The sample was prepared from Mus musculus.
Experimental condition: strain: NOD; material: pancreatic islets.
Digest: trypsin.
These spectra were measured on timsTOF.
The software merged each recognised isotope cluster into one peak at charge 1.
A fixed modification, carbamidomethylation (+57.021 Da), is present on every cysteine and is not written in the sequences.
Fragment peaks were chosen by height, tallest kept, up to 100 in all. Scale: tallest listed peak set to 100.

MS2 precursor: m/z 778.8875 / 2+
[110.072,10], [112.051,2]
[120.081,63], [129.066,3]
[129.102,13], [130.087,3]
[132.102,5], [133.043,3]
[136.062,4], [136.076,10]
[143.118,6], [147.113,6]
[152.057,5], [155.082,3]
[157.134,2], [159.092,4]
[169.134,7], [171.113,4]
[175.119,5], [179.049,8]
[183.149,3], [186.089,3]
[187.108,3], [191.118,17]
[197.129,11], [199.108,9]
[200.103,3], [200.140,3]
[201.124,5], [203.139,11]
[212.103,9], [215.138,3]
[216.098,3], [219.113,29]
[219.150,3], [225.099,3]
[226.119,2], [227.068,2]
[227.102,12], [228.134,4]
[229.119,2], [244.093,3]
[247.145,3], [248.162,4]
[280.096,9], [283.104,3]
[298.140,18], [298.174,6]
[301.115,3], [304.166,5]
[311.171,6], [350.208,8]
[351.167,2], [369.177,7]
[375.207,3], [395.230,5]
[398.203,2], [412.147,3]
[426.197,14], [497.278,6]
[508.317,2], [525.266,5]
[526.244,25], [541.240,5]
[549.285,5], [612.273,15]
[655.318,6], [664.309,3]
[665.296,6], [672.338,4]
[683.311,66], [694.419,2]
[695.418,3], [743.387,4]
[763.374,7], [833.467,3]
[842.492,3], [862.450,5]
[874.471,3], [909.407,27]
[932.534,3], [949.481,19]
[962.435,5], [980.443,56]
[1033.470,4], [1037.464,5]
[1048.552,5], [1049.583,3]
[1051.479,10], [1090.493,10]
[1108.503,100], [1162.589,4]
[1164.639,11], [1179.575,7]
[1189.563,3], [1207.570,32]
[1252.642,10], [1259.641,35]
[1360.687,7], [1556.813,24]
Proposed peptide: HSGTSAAAPEAAGVFAL, probability 99%
Modified residues: none
Molecular formula: C68H105N19O23
Monoisotopic mass: 1555.7631 Da
Explained intensity: 64%
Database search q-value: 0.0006
Measured neutral mass: 1555.760 Da
Cleavage: one end was not made by the enzyme
Order not fixed by the main ion series: H1-S2, G3-A6, P9-E10
Identified fragments:
1108.503  b13
683.311  b8
120.081  imm(F)
980.443  b11
1207.570  b14
219.113  internal-FA
909.407  b10
526.244  b12^2+
298.140  internal-APE
191.118  internal-FA-CO
612.273  b7
426.197  internal-PEAAG
227.102  internal-PE
203.139  y2
1051.479  b12
110.072  imm(H)
1090.493  b13-H2O
199.108  internal-PE-CO
350.208  y3
1179.575  a14
369.177  internal-AAPE
665.296  b8-H2O
655.318  a8
311.171  internal-AAAP
962.435  b11-H2O
304.166  internal-GVF
525.266  internal-PEAAGV
541.240  b6
132.102  y1
228.134  internal-AGV
1033.470  b12-H2O
874.471  y9
247.145  internal-VF
225.099  b2
129.066  internal-AG
1189.563  b14-H2O
200.103  internal-AAG
219.150  internal-VF-CO